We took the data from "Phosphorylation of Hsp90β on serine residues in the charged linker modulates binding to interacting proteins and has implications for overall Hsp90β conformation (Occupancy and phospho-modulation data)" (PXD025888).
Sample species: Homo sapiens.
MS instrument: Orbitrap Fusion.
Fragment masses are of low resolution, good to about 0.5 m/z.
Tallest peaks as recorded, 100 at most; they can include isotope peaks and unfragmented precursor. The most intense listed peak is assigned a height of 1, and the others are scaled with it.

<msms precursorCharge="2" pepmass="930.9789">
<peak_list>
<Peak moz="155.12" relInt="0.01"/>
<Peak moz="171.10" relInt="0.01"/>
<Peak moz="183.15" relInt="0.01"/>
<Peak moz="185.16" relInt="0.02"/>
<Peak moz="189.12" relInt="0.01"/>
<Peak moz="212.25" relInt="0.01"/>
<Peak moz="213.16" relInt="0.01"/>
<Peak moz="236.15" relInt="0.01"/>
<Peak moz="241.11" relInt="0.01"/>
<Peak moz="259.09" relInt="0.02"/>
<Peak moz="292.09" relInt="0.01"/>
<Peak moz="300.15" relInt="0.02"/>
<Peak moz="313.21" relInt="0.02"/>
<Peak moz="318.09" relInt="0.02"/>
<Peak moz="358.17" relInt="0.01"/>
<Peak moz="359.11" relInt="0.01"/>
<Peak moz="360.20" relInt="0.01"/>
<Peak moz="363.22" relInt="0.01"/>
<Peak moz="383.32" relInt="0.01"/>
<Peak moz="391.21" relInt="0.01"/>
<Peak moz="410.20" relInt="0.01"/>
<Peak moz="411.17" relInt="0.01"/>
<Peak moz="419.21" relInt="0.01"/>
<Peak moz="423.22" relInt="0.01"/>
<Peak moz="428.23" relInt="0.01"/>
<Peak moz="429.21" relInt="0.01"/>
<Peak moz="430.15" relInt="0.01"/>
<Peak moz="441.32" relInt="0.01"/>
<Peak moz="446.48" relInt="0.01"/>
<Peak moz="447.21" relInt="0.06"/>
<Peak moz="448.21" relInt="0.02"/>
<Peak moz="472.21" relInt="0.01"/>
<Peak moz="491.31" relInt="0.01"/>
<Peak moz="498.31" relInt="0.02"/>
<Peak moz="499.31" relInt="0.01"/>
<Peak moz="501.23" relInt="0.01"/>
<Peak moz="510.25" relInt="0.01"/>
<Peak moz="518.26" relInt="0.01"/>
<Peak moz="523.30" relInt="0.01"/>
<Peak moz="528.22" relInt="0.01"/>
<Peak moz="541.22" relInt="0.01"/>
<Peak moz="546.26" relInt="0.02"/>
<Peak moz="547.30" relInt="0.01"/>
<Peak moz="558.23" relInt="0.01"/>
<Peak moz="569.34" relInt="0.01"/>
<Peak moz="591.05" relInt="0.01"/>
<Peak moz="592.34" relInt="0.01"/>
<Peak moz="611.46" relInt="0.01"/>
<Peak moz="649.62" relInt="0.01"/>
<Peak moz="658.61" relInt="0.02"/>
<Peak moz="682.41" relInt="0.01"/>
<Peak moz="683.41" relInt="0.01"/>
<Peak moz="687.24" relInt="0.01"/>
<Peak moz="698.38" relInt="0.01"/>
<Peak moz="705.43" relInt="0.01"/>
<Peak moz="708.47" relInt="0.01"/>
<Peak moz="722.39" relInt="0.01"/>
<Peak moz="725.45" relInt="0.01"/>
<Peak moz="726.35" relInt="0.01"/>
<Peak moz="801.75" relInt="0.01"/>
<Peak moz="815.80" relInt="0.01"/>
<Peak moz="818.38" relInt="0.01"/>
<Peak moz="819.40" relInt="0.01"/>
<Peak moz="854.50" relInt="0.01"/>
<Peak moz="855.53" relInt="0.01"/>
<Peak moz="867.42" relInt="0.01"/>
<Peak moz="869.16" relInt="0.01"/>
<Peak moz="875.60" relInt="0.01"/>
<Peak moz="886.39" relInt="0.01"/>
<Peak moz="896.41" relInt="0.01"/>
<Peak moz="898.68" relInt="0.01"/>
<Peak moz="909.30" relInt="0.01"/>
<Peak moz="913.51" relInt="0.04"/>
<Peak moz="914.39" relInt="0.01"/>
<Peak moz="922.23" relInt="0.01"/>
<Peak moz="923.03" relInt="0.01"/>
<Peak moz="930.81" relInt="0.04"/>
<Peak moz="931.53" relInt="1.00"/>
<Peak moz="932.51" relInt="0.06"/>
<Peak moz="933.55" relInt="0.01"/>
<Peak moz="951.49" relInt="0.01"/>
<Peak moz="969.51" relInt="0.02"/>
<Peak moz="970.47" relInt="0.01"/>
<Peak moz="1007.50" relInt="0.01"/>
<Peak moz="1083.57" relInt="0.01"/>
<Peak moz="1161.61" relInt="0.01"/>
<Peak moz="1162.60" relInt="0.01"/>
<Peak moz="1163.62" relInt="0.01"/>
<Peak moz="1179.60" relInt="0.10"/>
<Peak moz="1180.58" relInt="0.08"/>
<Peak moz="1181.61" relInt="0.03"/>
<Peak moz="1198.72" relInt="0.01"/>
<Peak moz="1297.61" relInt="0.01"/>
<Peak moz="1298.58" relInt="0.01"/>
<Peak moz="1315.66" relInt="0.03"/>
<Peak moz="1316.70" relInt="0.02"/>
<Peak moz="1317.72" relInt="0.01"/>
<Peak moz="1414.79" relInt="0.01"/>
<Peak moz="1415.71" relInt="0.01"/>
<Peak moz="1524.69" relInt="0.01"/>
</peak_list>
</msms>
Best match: STEEVK[Label:13C(6)15N(2)]PIDENLGQTGK[Label:13C(6)15N(2)]
Reliability: 99%
Other contenders: none
Modified residues: a heavy SILAC label on K6 and a heavy SILAC label on K17; Calculated monoisotopic mass: 1859.9447 Da; Mass error: -0.8 ppm; Share of listed intensity explained: 30%; Protein match: Acyl-CoA-binding domain-containing protein 5 (ACBD5, Q5T8D3); Residues: 262-278; Precursor neutral mass: 1859.943 Da; Residues the ladder does not order: S1-T2, P7-I8
Marked peaks: 155.12 -> y1, 171.10 -> b2-H2O, 189.12 -> b2, 212.25 -> y2, 300.15 -> b3-H2O, 313.21 -> y3, 318.09 -> b3, 419.21 -> a4, 423.22 -> y4-H2O, 429.21 -> b4-H2O, 441.32 -> y4, 447.21 -> b4, 448.21 -> b4 iso1, 498.31 -> y5, 499.31 -> y5 iso1, 518.26 -> a5, 528.22 -> b5-H2O, 546.26 -> b5, 547.30 -> b5 iso1, 611.46 -> y6, 658.61 -> y12²⁺, 682.41 -> b6, 683.41 -> b6 iso1, 725.45 -> y7, 854.50 -> y8, 855.53 -> y8 iso1, 922.23 -> p-H2O²⁺, 951.49 -> y9-H2O, 969.51 -> y9, 970.47 -> y9 iso1, 1007.50 -> b9, 1161.61 -> y11-H2O, 1162.60 -> y11-NH3, 1163.62 -> y11-NH3 iso1, 1179.60 -> y11, 1180.58 -> y11 iso1, 1315.66 -> y12, 1316.70 -> y12 iso1, 1414.79 -> y13